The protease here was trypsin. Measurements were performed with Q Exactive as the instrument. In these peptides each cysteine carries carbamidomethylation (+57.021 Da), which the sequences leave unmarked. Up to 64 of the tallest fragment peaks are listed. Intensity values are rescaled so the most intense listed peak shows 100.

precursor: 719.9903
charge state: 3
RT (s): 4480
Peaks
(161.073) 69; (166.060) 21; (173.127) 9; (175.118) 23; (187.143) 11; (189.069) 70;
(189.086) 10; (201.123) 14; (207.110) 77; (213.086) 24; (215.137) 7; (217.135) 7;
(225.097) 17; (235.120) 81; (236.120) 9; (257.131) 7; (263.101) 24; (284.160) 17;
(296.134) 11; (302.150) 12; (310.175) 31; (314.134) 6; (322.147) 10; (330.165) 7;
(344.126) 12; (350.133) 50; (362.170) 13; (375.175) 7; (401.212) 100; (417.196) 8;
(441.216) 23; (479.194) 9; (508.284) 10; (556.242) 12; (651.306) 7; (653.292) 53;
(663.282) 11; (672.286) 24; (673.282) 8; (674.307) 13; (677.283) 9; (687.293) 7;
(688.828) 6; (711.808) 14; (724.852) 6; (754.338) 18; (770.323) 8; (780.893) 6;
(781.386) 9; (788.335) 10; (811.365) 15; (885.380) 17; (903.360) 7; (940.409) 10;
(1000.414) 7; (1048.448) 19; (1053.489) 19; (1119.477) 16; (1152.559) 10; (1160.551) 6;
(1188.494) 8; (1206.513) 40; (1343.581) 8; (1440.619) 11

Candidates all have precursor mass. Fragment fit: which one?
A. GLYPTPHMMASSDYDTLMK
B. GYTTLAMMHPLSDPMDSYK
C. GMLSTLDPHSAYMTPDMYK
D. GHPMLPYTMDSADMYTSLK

Selected: C, GMLSTLDPHSAYMTPDMYK. The b and y ions that match come to 0 for A, 2 for B, 14 for C and 0 for D.

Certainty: 0.99
Interpreted peaks:
  310.175 y2 +YK
  441.216 y3 +M
  556.242 y4 +D
  653.292 y5 +P
  754.338 y6 +T
  885.380 y7 +M
  1048.448 y8 +Y
  1119.477 y9 +A
  1206.513 y10 +S
  1343.581 y11 +H
  672.286 y11^2+
  1440.619 y12 +P
  189.069 b2 +GM
  302.150 b3 +L
  1188.494 y10-H2O
  663.282 y11-H2O^2+
  711.808 y12-H2O^2+
  161.073 a2
  296.134 int(HSA)
  314.134 int(TPD)
  322.147 int(PHS)
  330.165 int(TLD)
  344.126 int(PDM)
  417.196 int(STLD)
  687.293 int(PHSAYM)
Looks chimeric with: SFDFVIASHVLEHSADPER (3+), giving y1 175.118, b3 350.133, y3 401.212, y6 674.307, y7 811.365, y8 940.409, y9 1053.489, y10 1152.559